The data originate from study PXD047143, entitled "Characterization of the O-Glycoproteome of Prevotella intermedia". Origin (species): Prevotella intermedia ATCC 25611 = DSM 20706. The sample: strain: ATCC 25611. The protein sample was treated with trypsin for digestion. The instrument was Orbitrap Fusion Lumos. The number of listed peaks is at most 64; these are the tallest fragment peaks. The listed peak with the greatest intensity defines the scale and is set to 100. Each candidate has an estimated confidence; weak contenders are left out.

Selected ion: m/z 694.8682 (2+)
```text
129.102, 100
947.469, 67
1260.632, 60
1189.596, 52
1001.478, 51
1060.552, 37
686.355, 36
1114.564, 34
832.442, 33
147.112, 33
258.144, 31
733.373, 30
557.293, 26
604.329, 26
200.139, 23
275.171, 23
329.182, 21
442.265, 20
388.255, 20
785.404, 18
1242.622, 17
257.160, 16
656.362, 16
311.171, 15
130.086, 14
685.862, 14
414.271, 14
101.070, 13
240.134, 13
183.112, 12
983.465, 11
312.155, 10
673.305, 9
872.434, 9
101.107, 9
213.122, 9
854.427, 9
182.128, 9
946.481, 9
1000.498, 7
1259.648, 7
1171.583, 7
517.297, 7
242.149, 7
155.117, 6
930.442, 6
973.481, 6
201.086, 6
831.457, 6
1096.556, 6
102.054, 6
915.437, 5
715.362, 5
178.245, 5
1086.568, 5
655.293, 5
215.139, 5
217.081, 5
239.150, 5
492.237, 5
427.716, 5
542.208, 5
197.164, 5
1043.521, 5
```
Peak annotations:
129.102: y1-H2O
947.469: y8
1260.632: y11
1189.596: y10
1001.478: b9
1060.552: y9
686.355: prec-NH3^2
1114.564: b10
832.442: y7
147.112: y1
258.144: y2-NH3
733.373: y6
557.293: b5
604.329: y5
200.139: b2
275.171: y2
329.182: b3
442.265: b4
388.255: y3
785.404: b7
1242.622: b11
257.160: y2-H2O
656.362: b6
311.171: b3-H2O
130.086: y1-NH3
685.862: prec-H2O^2
414.271: a4
101.070: Q immonium
183.112: b2-NH3
983.465: b9-H2O
312.155: b3-NH3
872.434: b8
101.107: a1
854.427: b8-H2O
182.128: b2-H2O
1171.583: y10-H2O
517.297: y4
242.149: LQ internal
930.442: y8-NH3
973.481: a9
201.086: AE internal
1096.556: b10-H2O
102.054: E immonium
715.362: y6-H2O
1086.568: a10
217.081: Q(deam)S internal
492.237: b9-H2O^2
427.716: b8-H2O^2
1043.521: y9-NH3
Proposed sequence: KAEIDVQ(deam)SELQK
Certainty: confident
Mods: deamidation on Q7
Formula: C59H101N15O23
Theoretical neutral mass: 1387.7195 Da
Cleavages seen: 11 of 11
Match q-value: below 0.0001
Order taken from the database: none